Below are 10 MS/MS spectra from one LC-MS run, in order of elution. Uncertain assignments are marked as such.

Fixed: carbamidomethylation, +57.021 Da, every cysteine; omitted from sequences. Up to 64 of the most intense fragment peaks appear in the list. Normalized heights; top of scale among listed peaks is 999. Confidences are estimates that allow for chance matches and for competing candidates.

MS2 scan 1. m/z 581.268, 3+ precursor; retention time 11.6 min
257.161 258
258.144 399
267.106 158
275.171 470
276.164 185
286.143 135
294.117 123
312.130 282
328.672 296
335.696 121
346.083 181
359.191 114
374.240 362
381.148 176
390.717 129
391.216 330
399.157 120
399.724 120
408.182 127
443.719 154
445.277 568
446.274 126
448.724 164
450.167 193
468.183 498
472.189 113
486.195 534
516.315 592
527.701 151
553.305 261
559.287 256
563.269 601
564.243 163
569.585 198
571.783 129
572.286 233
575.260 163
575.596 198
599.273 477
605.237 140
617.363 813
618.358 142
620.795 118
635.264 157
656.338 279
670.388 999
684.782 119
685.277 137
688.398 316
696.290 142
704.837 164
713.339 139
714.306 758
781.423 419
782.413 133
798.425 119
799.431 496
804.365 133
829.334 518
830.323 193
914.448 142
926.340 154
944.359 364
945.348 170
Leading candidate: SHSSSLDDD[Dehydrated]QATAAVQK (about even) or SHSSSLDDDQAT[Dehydrated]AAVQK (less likely)
The doubt is over which residue is modified.
Neutral mass: 1740.782 Da
What each peak is (top candidate): 275.171 y2 | 374.240 y3 | 445.277 y4 | 516.315 y5 | 617.363 y6 | 688.398 y7 | 312.130 b3 | 399.157 b4 | 486.195 b5 | 599.273 b6 | 714.306 b7 | 829.334 b8 | 926.340 b9 | 527.701 b10(2+) | 684.782 b14(2+) | 257.161 y2-18 | 258.144 y2-17 | 670.388 y7-18 | 335.696 y7-18(2+) | 799.431 y8-17 | 399.724 y8-18(2+) | 448.724 y9-17(2+) | 563.269 y11-18(2+) | 294.117 b3-18 | 381.148 b4-18 | 468.183 b5-18 | 696.290 b7-18 | 605.237 b12-17(2+) | 575.260 prec-18(3+) | 575.596 prec-17(3+)

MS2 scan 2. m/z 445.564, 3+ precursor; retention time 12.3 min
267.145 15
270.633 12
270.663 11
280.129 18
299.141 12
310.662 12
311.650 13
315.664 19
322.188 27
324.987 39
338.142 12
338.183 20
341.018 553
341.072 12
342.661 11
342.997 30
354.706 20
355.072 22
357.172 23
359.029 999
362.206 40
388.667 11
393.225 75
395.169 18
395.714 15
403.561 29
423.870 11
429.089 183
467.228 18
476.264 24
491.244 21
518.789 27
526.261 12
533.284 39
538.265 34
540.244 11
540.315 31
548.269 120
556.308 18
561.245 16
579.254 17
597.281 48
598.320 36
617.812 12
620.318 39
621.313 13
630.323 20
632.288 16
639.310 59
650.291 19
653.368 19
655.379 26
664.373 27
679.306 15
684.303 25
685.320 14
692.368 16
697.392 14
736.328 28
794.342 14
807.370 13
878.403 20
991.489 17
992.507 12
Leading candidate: VDKLAAGMGEGSAK as its M+1 isotope (highly likely)
Neutral mass: 1333.670 Da (M+1 peak)
What each peak is: 362.206 y4 | 491.244 y5 | 548.269 y6 | 679.306 y7 | 736.328 y8 | 807.370 y9 | 878.403 y10 | 991.489 y11 | 617.812 y13(2+) | 655.379 b7

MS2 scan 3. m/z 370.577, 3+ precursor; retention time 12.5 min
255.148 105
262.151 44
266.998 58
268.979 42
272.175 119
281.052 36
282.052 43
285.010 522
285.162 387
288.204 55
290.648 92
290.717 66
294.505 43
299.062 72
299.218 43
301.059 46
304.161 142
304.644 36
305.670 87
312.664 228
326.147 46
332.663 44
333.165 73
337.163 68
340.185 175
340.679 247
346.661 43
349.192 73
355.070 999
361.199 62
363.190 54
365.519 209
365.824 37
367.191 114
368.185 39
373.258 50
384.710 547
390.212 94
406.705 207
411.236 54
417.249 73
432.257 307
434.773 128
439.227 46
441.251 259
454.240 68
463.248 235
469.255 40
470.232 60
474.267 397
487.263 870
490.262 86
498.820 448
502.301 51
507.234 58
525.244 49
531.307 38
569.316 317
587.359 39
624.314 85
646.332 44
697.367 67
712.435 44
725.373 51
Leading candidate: LKRPIEVVR (more likely than not)
Neutral mass: 1108.709 Da
What each peak is: 373.258 y3 | 502.301 y4 | 712.435 y6 | 434.773 y7(2+) | 498.820 y8(2+)

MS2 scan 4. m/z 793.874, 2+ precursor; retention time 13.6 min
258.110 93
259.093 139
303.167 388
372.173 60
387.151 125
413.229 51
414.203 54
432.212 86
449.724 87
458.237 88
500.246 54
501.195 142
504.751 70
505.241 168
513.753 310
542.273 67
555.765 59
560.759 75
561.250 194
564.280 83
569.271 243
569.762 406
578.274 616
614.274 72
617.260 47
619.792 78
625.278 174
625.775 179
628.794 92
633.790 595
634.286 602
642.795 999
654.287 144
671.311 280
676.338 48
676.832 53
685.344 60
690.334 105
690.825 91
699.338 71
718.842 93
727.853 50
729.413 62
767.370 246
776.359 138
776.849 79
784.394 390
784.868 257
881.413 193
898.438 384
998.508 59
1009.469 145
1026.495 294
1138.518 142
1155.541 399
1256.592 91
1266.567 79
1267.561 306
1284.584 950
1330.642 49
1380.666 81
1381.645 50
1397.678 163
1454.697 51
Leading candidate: QQREELNQEEIGN (almost certain)
Neutral mass: 1585.733 Da
Cleavage: one end was not made by the enzyme
What each peak is: 303.167 y3 | 432.212 y4 | 561.250 y5 | 1330.642 y11 | 413.229 b3 | 542.273 b4 | 671.311 b5 | 784.394 b6 | 898.438 b7 | 449.724 b7(2+) | 1026.495 b8 | 513.753 b8(2+) | 1155.541 b9 | 578.274 b9(2+) | 1284.584 b10 | 642.795 b10(2+) | 1397.678 b11 | 699.338 b11(2+) | 1454.697 b12 | 727.853 b12(2+) | 414.203 y4-18 | 654.287 b5-17 | 767.370 b6-17 | 881.413 b7-17 | 1009.469 b8-17 | 504.751 b8-18(2+) | 505.241 b8-17(2+) | 1138.518 b9-17 | 569.271 b9-18(2+) | 569.762 b9-17(2+) | 1266.567 b10-18 | 1267.561 b10-17 | 633.790 b10-18(2+) | 634.286 b10-17(2+) | 690.334 b11-18(2+) | 690.825 b11-17(2+) | 718.842 b12-18(2+) | 998.508 a8 | 1256.592 a10 | 784.868 prec-18(2+) | 258.110 internal QE | 259.093 internal EE | 387.151 internal QEE | 501.195 internal NQEE

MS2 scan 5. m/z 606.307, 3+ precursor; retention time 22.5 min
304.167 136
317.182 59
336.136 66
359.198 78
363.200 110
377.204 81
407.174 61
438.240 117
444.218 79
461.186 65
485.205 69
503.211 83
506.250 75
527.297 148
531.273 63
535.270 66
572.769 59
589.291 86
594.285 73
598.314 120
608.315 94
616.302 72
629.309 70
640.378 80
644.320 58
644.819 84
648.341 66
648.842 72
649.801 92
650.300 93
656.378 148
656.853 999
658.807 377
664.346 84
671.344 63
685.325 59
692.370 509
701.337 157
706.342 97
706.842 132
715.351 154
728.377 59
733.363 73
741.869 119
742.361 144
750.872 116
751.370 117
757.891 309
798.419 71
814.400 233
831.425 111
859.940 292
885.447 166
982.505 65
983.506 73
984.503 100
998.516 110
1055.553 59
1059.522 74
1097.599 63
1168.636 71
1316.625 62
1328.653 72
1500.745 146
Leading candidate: ATNSELSEARQELAVAQ (more likely than not)
Neutral mass: 1815.899 Da
What each peak is: 317.182 y3 | 503.211 b5 | 616.302 b6 | 1059.522 b10 | 594.285 b11(2+) | 1316.625 b12 | 658.807 b12(2+) | 715.351 b13(2+) | 1500.745 b14 | 750.872 b14(2+) | 648.842 y12-18(2+) | 814.400 y15-17(2+) | 485.205 b5-18 | 685.325 b7-18 | 649.801 b12-18(2+) | 650.300 b12-17(2+) | 706.342 b13-18(2+) | 706.842 b13-17(2+) | 741.869 b14-18(2+) | 742.361 b14-17(2+) | 527.297 internal RQEL | 751.370 b14(2+) isotope

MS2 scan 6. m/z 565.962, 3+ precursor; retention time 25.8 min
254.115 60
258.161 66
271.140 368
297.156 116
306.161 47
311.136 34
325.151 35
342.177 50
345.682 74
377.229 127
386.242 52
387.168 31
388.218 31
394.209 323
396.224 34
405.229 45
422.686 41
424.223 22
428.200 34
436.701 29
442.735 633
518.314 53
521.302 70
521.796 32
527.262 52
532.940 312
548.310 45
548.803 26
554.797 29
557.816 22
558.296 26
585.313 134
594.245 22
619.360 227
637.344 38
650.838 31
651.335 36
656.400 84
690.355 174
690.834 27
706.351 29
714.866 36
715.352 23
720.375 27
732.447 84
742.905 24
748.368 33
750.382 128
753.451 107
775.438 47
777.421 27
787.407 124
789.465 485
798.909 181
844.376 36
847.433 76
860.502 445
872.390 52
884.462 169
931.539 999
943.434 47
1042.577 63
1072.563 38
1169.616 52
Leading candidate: VPAQMPPEAPPELVAK and a sodium ion in place of a proton (+21.982 Da), position not fixed by the fragments (highly likely)
Neutral mass: 1694.864 Da
What each peak is: 656.400 y6 | 753.451 y7 | 377.229 y7(2+) | 1072.563 y10 | 1169.616 y11 | 585.313 y11(2+) | 650.838 y12(2+) | 714.866 y13(2+) | 750.382 y14(2+) | 798.909 y15(2+) | 532.940 y15(3+) | 396.224 b4 | 527.262 b5 | 872.390 b8 | 943.434 b9 | 706.351 y13-17(2+) | 651.335 y12(2+) isotope

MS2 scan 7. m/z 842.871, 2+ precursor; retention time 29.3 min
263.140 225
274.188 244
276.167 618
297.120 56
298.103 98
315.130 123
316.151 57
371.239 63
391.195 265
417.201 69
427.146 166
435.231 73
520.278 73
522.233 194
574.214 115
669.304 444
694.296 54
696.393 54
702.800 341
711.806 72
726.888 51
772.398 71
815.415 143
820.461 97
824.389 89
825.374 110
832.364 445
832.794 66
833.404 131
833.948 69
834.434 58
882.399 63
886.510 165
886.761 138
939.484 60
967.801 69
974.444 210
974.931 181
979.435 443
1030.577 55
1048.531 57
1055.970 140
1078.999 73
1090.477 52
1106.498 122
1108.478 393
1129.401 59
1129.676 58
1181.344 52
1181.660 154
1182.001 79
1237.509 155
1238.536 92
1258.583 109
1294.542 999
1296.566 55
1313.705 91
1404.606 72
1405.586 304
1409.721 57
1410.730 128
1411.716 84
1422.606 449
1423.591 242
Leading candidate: YVQGEEFYFMDTR (almost certain)
Neutral mass: 1683.727 Da
Cleavage: one end was not made by the enzyme
What each peak is: 276.167 y2 | 522.233 y4 | 669.304 y5 | 832.364 y6 | 979.435 y7 | 1108.478 y8 | 1237.509 y9 | 1422.606 y11 | 711.806 y11(2+) | 263.140 b2 | 391.195 b3 | 1294.542 b10 | 1090.477 y8-18 | 1404.606 y11-18 | 1405.586 y11-17 | 702.800 y11-18(2+) | 297.120 internal QGE-18 | 315.130 internal QGE

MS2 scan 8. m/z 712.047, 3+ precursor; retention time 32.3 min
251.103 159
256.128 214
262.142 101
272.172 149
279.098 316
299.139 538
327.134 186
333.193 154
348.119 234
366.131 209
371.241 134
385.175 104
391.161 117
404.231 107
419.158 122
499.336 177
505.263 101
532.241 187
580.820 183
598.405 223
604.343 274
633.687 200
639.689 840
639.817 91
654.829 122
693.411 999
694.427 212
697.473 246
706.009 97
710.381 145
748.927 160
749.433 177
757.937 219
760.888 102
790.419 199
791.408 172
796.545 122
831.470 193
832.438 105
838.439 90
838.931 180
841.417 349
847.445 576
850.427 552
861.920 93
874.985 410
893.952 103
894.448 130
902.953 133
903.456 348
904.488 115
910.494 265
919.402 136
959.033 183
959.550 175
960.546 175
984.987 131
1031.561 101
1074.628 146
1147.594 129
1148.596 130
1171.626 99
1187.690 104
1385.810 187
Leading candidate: DTPASFEPTLDYVVVKVPR as its M+1 isotope (almost certain)
Neutral mass: 2133.119 Da (M+1 peak)
What each peak is: 272.172 y2 | 371.241 y3 | 499.336 y4 | 598.405 y5 | 697.473 y6 | 796.545 y7 | 1074.628 y9 | 1385.810 y12 | 693.411 y12(2+) | 757.937 y13(2+) | 831.470 y14(2+) | 874.985 y15(2+) | 910.494 y16(2+) | 959.033 y17(2+) | 639.689 y17(3+) | 385.175 b4 | 748.927 y13-18(2+) | 749.433 y13-17(2+) | 256.128 internal PAS | 532.241 internal PASFE

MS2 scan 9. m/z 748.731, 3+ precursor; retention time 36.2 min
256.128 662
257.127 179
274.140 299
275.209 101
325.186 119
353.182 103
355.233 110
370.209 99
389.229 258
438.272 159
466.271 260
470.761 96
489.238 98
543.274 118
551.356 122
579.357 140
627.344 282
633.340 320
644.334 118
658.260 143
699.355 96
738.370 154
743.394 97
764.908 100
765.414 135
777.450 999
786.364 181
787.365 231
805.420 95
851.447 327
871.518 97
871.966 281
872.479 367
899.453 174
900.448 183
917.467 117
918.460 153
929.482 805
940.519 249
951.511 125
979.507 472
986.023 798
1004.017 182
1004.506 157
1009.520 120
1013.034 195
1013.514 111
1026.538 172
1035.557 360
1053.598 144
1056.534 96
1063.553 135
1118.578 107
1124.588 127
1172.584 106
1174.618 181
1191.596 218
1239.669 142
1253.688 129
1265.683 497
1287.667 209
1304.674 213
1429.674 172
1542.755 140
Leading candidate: SSVLDTILQPDLYPELYKK plus a sodium ion in place of a proton (+21.982 Da), site not determined (highly likely)
Neutral mass: 2243.171 Da
What each peak is: 275.209 y2 | 438.272 y3 | 551.356 y4 | 777.450 y6 | 389.229 y6(2+) | 940.519 y7 | 470.761 y7(2+) | 1053.598 y8 | 1265.683 y10 | 633.340 y10(2+) | 929.482 y15(2+) | 986.023 y16(2+) | 1035.557 y17(2+) | 274.140 b3 | 738.370 b7 | 851.447 b8 | 979.507 b9 | 1191.596 b11 | 1304.674 b12 | 1026.538 y17-18(2+) | 256.128 b3-18 | 1287.667 b12-17 | 951.511 a9 | 355.233 internal ILQ | 489.238 internal PDLY

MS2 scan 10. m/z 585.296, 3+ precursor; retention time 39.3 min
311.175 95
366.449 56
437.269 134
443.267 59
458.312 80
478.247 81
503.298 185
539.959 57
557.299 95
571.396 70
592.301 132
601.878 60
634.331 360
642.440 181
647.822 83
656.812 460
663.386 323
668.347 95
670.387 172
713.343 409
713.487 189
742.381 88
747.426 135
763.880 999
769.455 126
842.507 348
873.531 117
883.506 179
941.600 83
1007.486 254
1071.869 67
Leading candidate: GGITLEEVGEIMNLTR with a sodium ion in place of a proton (+21.982 Da) (unlocalised) (about even)
Neutral mass: 1752.866 Da
What each peak is: 503.298 y4 | 634.331 y5 | 747.426 y6 | 592.301 y10(2+) | 656.812 y11(2+) | 713.343 y12(2+) | 763.880 y13(2+) | 311.175 b4-18

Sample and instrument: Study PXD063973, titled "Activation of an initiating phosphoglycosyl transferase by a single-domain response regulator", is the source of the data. The sample derives from Myxococcus xanthus DK 1622. Enzyme used for proteolysis: trypsin. Precursors were fragmented using HCD; instrument: Orbitrap Exploris 480.